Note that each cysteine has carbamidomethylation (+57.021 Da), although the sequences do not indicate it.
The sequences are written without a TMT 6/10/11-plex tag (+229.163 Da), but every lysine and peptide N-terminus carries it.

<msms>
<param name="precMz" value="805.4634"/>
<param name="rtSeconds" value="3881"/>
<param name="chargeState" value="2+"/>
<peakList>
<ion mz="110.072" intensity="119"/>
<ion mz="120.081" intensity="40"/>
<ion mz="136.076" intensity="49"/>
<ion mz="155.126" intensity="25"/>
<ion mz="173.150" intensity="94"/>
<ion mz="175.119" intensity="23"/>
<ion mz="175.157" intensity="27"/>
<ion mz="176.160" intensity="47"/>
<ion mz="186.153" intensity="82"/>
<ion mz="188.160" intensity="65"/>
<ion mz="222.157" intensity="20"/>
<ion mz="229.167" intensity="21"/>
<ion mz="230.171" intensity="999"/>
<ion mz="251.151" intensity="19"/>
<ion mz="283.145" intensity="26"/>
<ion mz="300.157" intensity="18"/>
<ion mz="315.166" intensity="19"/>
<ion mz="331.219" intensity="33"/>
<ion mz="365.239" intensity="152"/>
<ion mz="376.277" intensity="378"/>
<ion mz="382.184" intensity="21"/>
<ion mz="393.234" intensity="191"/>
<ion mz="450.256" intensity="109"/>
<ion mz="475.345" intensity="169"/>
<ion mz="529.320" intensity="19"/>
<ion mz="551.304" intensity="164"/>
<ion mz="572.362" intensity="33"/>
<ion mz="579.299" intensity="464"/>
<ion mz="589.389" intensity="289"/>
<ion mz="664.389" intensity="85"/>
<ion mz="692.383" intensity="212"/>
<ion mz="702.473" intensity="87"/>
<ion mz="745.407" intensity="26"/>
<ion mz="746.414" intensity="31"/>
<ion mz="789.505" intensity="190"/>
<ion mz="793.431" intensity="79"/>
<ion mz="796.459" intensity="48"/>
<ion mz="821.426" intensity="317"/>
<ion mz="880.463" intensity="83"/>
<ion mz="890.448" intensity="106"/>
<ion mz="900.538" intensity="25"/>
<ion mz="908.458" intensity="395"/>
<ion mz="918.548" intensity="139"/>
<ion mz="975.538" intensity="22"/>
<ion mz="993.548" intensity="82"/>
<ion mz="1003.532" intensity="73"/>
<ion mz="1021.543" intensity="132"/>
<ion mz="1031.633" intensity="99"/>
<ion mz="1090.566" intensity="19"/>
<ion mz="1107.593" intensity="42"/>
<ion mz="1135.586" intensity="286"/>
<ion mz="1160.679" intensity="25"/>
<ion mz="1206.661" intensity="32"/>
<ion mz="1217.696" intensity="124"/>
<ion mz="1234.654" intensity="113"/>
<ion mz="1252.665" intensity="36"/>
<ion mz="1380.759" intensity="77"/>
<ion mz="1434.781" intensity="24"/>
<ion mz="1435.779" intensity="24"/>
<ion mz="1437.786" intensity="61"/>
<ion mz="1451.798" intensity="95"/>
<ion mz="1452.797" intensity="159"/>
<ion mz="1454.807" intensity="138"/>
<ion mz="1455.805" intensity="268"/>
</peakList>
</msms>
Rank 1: YGEIESINVK
Conf.: 99%
Competing matches: -
PTMs: only the fixed ones
Molecular formula: C67[13C]8H122N14[15N]2O22
Monoisotopic mass: 1608.9129 Da
Error: -0.4 ppm
Share of listed intensity explained: 78%
Cleavages seen: 9 of 9
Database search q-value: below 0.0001
Organism: Drosophila melanogaster
Residues whose order the peaks leave open: none
Ion assignments:
230.171	tag ion
579.299	b(3)+
908.458	b(6)+
376.277	y(1)+
821.426	b(5)+
589.389	y(3)+
1135.586	b(8)+
692.383	b(4)+
393.234	b(1)+
789.505	y(5)+
475.345	y(2)+
551.304	a(3)+
365.239	a(1)+
918.548	y(6)+
1021.543	b(7)+
1217.696	y(9)+
1234.654	b(9)+
450.256	b(2)+
890.448	b(6)-H2O+
1031.633	y(7)+
702.473	y(4)+
664.389	a(4)+
880.463	a(6)+
993.548	a(7)+
793.431	a(5)+
1003.532	b(7)-H2O+
136.076	Y immonium
796.459	precursor-H2O++
1107.593	a(8)+
572.362	y(3)-NH3+
1206.661	a(9)+
900.538	y(6)-H2O+
1160.679	y(8)+
315.166	internal SIN
300.157	internal GEI

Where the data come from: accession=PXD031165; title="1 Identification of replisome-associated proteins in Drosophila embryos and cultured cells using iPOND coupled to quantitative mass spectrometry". Sampled organism(s): Drosophila melanogaster. Recorded for this sample: extract: iPOND streptavidin pull-down of EdU-labelled nascent chromatin; multiplexed conditions: EdU pulse and thymidine chase replicates. For digestion, trypsin was used. Peptide fragmentation: HCD.